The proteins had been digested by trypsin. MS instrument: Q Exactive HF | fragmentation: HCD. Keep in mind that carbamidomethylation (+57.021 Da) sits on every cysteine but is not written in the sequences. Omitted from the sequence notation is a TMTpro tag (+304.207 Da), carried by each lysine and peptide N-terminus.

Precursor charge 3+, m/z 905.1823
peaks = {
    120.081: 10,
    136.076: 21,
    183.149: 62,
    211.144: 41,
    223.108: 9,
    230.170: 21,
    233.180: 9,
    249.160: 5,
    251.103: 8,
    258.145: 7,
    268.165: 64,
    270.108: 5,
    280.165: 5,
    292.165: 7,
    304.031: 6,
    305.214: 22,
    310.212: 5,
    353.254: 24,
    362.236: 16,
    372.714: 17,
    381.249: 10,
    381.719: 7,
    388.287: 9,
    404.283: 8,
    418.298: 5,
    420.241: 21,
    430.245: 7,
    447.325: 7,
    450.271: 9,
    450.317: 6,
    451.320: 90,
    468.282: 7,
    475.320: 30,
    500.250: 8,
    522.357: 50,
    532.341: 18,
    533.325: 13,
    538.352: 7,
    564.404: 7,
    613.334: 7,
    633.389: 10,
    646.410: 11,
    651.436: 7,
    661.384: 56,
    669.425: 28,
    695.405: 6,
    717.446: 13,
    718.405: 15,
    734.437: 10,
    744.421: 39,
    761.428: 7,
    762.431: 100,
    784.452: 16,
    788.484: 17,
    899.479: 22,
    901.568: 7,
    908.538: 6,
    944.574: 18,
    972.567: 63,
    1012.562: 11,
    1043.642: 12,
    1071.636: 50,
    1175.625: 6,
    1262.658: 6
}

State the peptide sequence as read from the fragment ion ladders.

With m/z 905.1823 and charge 3+, the precursor has a neutral mass of 2712.525 Da.

Starting from water plus a proton (19.018), the y series reads from the C-terminus:
y1 451.320: +432.302 = K(+304.21)
y2 522.357: +71.037 = A
y3 669.425: +147.068 = F
y4 784.452: +115.027 = D
y5 899.479: +115.027 = D
y6 1012.562: +113.083 = L/I
y7 1175.625: +163.063 = Y
y8 1262.658: +87.033 = S
Last y ion to MH+: 1450.87 = an unassigned stretch

b series, N-terminal end first, starting from the mass of a proton (1.007):
b1 362.236: +361.229 = G with the terminal +304.21
b2 475.320: +113.084 = L/I
b3 532.341: +57.021 = G
b4 661.384: +129.043 = E
b5 762.431: +101.047 = T
b7 972.567: +210.136 = a gap, perhaps L/I + P
b8 1071.636: +99.069 = V

Across the two ladders, b 1071.636 to the complement of y 1262.658: 380.25 = an unassigned stretch

That gives GLGET<210.136>V<380.25>SYLDDFAK; these steps do not settle the rest. L is written for L/I.

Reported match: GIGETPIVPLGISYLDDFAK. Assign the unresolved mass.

The gap of 210.136 is PI, calculated 210.137.
The gap of 380.25 is PLGI, calculated 380.242.
Whole peptide: calculated 2712.524 Da, measured 2712.525.

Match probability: 0.99
Explained peaks: 120.081: F immonium | 136.076: Y immonium | 183.149: int PI-CO | 211.144: int PI | 223.108: int SY-CO | 251.103: int SY | 258.145: int GIS | 268.165: int PLG | 305.214: tag ion | 310.212: int PIV | 362.236: b1 | 381.249: int PLGI | 447.325: a2 | 451.320: y1 | 468.282: int PLGIS | 475.320: b2 | 522.357: y2 | 532.341: b3 | 633.389: a4 | 661.384: b4 | 669.425: y3 | 734.437: a5 | 744.421: b5-H2O | 762.431: b5 | 784.452: y4 | 899.479: y5 | 944.574: a7 | 972.567: b7 | 1012.562: y6 | 1043.642: a8 | 1071.636: b8 | 1175.625: y7 | 1262.658: y8